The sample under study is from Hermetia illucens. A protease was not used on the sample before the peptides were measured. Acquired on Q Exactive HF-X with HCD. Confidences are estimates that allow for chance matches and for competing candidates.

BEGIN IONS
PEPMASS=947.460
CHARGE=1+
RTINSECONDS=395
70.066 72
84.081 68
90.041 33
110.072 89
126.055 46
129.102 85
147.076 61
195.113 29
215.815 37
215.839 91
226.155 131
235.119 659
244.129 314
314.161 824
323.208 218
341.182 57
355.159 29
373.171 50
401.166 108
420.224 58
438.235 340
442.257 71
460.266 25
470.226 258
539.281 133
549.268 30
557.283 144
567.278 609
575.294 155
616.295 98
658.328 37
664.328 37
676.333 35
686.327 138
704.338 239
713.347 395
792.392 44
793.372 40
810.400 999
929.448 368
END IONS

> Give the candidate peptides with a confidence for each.
HPPKDEPQ
Reliability: 0.99
Competing matches: none in contention

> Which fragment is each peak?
{"70.066": "P immonium", "84.081": "K-NH3 immonium", "110.072": "H immonium", "147.076": "y1", "195.113": "int PP", "226.155": "int PK", "235.119": "b2", "244.129": "y2", "323.208": "int PPK", "341.182": "int PKD", "355.159": "y3-H2O", "373.171": "y3", "438.235": "int PPKD", "442.257": "b4-H2O", "460.266": "b4", "470.226": "int PKDE", "557.283": "b5-H2O", "567.278": "int PPKDE", "575.294": "b5", "616.295": "y5", "664.328": "int PPKDEP", "686.327": "b6-H2O", "704.338": "b6", "713.347": "y6", "792.392": "y7-H2O", "793.372": "y7-NH3", "810.400": "y7", "929.448": "precursor-H2O"}

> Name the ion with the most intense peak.
Assignment for m/z 810.400: y7, i.e. the last 7 residues (PPKDEPQ), charge 1+.